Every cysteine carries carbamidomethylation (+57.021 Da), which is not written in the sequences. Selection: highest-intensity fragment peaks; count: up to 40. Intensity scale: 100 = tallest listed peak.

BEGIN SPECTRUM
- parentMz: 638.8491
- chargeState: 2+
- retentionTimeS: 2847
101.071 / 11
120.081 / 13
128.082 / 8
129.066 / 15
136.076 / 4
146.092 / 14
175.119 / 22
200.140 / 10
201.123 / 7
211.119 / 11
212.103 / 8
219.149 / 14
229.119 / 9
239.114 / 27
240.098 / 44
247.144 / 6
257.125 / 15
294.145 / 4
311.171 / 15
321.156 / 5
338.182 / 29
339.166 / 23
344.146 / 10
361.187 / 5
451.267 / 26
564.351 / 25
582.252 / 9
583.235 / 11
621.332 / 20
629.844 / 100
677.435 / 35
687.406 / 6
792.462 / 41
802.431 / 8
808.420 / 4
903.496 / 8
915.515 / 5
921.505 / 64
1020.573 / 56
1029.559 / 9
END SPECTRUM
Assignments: 175.12 -> y1+ | 338.18 -> y2+ | 451.27 -> y3+ | 564.35 -> y4+ | 677.44 -> y5+ | 792.46 -> y6+ | 921.51 -> y7+ | 1020.57 -> y8+ | 257.13 -> b2+ | 321.16 -> y2-NH3+ | 903.50 -> y7-H2O+ | 239.11 -> b2-H2O+ | 240.10 -> b2-NH3+ | 339.17 -> b3-NH3+ | 582.25 -> b5-H2O+ | 583.24 -> b5-NH3+ | 808.42 -> b7-H2O+ | 101.07 -> a1+ | 629.84 -> parent-H2O++ | 201.12 -> int. VE-CO | 229.12 -> int. VE | 344.15 -> int. VED | 136.08 -> imm(Y)
Top hit: QQVEDLLLYR
P(correct): 0.99
Modified residues: none; Error: +1.1 ppm; Matched intensity: 78%; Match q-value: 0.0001; Source protein: Heat shock protein (htpG, P74702); Residues: 374-383; Order not fixed by the main ion series: none

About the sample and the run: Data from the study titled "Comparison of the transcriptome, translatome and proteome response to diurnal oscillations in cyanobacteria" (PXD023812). Sampled organism(s): Synechocystis sp. PCC 6803 substr. GT-I. The sample: strain: PCC 6803 substrain GT-I; material: cells; medium: BG-11; setting: turbidostat photobioreactor, artificial day-night light regime, 7% CO2. The protein sample was treated with trypsin for digestion. These are HCD spectra acquired on Q Exactive HF.